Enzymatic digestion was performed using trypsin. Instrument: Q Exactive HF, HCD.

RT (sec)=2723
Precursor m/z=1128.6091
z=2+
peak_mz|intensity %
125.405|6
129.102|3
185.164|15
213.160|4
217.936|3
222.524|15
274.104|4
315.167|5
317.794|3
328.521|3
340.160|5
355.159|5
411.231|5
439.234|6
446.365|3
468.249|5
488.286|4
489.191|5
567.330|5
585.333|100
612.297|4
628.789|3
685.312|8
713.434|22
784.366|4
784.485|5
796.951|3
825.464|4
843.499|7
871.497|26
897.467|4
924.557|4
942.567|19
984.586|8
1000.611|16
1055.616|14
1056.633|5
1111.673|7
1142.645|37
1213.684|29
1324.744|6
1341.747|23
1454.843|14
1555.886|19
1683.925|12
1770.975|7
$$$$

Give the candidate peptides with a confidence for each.
VIDGTSGATLQASALSAKPGGQVK
Match confidence: 0.99

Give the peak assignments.
488.286  y(5)
585.333  y(6)
713.434  y(7)
871.497  y(9)
984.586  y(10)
1055.616  y(11)
1142.645  y(12)
1213.684  y(13)
1341.747  y(14)
1454.843  y(15)
1555.886  y(16)
1683.925  y(18)
1770.975  y(19)
213.160  b(2)
129.102  y(1)-H2O
1324.744  y(14)-NH3
468.249  b(5)-H2O
612.297  b(7)-H2O
897.467  b(10)-H2O
185.164  a(2)
274.104  DGT internal
340.160  PGGQ internal

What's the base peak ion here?
The identity of the m/z 585.333 peak is y(6): the last 6 residues (PGGQVK), charge 1+.

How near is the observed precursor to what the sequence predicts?
The theoretical m/z is 1128.6133, which gives an error of -3.8 ppm.